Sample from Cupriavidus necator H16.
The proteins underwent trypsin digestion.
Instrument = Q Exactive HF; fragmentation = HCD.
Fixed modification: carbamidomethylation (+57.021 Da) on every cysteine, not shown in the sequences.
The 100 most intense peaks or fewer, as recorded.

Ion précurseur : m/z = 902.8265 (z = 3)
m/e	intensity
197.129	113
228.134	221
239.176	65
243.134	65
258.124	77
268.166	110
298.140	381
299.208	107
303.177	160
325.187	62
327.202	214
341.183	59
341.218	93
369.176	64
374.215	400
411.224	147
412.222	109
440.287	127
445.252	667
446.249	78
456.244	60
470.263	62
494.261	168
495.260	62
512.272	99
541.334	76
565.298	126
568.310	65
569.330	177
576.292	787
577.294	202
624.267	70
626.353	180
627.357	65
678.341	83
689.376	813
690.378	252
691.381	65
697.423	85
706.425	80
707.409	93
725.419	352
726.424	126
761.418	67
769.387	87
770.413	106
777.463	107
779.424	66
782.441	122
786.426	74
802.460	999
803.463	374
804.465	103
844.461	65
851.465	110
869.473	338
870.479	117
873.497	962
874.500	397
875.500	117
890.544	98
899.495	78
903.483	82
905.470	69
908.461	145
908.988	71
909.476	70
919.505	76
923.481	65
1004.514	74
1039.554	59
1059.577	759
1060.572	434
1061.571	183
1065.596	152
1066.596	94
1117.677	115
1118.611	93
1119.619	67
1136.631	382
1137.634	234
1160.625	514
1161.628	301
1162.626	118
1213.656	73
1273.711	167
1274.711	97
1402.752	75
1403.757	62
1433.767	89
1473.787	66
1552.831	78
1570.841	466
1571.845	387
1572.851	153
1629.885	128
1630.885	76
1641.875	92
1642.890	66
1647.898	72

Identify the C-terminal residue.
Arginine (R).

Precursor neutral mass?
Applying (m/z − 1.00728) × 3 yields 2705.458 Da.

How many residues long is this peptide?
It has 27 residues.

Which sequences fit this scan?
- GVAVLEGVGSPVAPAELTWALIMAAQR | near certain, 99%

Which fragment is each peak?
197.129 internal PV, 228.134 b3, 243.134 internal LE, 258.124 internal WA, 268.166 internal PVA, 298.140 internal PAE, 299.208 a4, 303.177 y2, 327.202 b4, 341.183 internal VGSP, 369.176 internal APAE, 374.215 y3, 411.224 internal PAEL, 440.287 b5, 445.252 y4, 512.272 internal PAELT, 541.334 a6, 565.298 internal PVAPAE, 569.330 b6, 576.292 y5, 577.294 y5 isotope, 626.353 b7, 627.357 b7 isotope, 689.376 y6, 690.378 y6 isotope, 691.381 y6 2nd isotope, 697.423 a8, 707.409 b8-H2O, 725.419 b8, 726.424 b8 isotope, 782.441 b9, 802.460 y7, 803.463 y7 isotope, 804.465 y7 2nd isotope, 851.465 b10-H2O, 869.473 b10, 870.479 b10 isotope, 873.497 y8, 874.500 y8 isotope, 875.500 y8 2nd isotope, 919.505 y17++, 1059.577 y9, 1060.572 y9 isotope, 1061.571 y9 2nd isotope, 1065.596 b12, 1066.596 b12 isotope, 1118.611 b13-H2O, 1119.619 b13-H2O isotope, 1136.631 b13, 1137.634 b13 isotope, 1160.625 y10, 1161.628 y10 isotope, 1162.626 y10 2nd isotope, 1273.711 y11, 1274.711 y11 isotope, 1402.752 y12, 1403.757 y12 isotope, 1433.767 b16, 1473.787 y13, 1552.831 y14-H2O, 1570.841 y14, 1571.845 y14 isotope, 1572.851 y14 2nd isotope, 1629.885 b18-H2O, 1630.885 b18-H2O isotope, 1641.875 y15, 1642.890 y15 isotope, 1647.898 b18